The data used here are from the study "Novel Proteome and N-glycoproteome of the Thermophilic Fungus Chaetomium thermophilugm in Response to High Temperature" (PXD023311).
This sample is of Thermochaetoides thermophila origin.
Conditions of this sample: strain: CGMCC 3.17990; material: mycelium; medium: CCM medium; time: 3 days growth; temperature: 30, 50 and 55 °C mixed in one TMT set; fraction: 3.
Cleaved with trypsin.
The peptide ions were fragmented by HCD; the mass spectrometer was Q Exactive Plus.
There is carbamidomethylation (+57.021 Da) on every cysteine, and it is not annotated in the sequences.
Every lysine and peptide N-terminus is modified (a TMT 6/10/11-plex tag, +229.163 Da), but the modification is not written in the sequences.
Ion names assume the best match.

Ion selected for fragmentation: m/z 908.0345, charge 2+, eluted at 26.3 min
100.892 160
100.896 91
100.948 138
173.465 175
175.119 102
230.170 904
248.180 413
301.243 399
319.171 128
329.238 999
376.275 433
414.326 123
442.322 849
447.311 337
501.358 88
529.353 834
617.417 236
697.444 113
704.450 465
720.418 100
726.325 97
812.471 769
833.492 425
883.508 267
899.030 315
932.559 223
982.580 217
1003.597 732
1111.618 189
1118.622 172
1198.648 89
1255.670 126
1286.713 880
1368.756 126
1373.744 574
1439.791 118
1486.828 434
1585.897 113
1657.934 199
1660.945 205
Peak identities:
ion	m/z
y1 +K	376.28
y2 +A	447.31
y4 +GL	617.42
y5 +S	704.45
y6 +E	833.49
y7 +V	932.56
y8 +A	1003.60
y9 +D	1118.62
y11 +PA	1286.71
y12 +S	1373.74
y13 +I	1486.83
b1 +V	329.24
b2 +I	442.32
b3 +S	529.35
b5 +PA	697.44
b6 +D	812.47
b7 +A	883.51
b8 +V	982.58
b9 +E	1111.62
b10 +S	1198.65
b11 +G	1255.67
b12 +L	1368.76
b13 +A	1439.79
a1	301.24
a2	414.33
a3	501.36
p-18(2+)	899.03
cleaved tag	230.17
Peptide: VISPADAVESGLAK, probability 99%
Modifications: only the fixed ones; Theoretical neutral mass: 1814.0555 Da; Precursor error: -0.6 ppm; Bond coverage: 12 of 13; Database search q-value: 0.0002; Protein: EDC4-like protein pdc1 beta-propeller domain-containing protein (CTHT_0007720, G0RYS4); Position in protein: 983-996; Organism: Chaetomium thermophilum; Observed mass: 1814.054 Da